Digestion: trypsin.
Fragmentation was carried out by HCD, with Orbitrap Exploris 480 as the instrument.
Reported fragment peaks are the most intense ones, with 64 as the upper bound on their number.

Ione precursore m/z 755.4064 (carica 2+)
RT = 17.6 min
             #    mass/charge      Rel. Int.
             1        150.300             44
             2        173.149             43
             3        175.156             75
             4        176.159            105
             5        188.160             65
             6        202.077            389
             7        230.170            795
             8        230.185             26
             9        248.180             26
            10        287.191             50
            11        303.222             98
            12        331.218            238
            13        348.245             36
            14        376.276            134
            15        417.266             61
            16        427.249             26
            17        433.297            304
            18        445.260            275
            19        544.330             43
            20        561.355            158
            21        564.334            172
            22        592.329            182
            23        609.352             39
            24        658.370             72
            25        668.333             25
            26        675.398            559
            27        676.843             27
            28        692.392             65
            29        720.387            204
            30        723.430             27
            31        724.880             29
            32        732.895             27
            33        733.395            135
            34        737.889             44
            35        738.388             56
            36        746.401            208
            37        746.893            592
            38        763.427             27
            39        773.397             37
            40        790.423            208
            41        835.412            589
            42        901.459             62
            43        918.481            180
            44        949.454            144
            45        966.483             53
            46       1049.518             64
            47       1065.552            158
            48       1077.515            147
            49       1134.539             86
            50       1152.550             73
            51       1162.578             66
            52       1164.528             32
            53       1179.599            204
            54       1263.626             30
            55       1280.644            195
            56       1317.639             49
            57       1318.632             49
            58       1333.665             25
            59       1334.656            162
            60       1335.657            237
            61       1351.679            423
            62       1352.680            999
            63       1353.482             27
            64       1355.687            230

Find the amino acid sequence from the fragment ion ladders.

Precursor at m/z 755.4064 and 2+, hence neutral mass 1508.798 Da.

From a start of water plus a proton (19.018), the y ions read from the C-terminal end:
y1 376.276: +357.258 = K(+229.16)
y2 433.297: +57.021 = G
y3 561.355: +128.058 = Q
y4 675.398: +114.043 = N
y5 790.423: +115.025 = D
y6 918.481: +128.058 = Q
y7 1065.552: +147.071 = F
y8 1179.599: +114.047 = N
Spacing between the final y ion and MH+: 330.21 = T with the terminal +229.16

From the N-terminus, the b series, with one proton (1.007) as its origin:
b1 331.218: +330.211 = T with the terminal +229.16
b2 445.260: +114.042 = N
b3 592.329: +147.069 = F
b4 720.387: +128.058 = Q
b5 835.412: +115.025 = D
b6 949.454: +114.042 = N
b7 1077.515: +128.061 = Q
b8 1134.539: +57.024 = G
Last b ion to MH+ minus water: 357.26 = K(+229.16)

The peptide in the match is [TMT6plex]-TNFQDNQGK[TMT6plex], at 1508.799 Da by calculation.

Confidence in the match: confident
Ion assignments: 230.170 = tag ion | 303.222 = a1 | 331.218 = b1 | 376.276 = y1 | 417.266 = a2 | 427.249 = b2-H2O | 433.297 = y2 | 445.260 = b2 | 544.330 = y3-NH3 | 561.355 = y3 | 564.334 = a3 | 592.329 = b3 | 658.370 = y4-NH3 | 675.398 = y4 | 692.392 = a4 | 720.387 = b4 | 746.401 = prec-H2O^2 | 746.893 = prec-NH3^2 | 773.397 = y5-NH3 | 790.423 = y5 | 835.412 = b5 | 901.459 = y6-NH3 | 918.481 = y6 | 949.454 = b6 | 1049.518 = a7 | 1065.552 = y7 | 1077.515 = b7 | 1134.539 = b8 | 1162.578 = y8-NH3 | 1179.599 = y8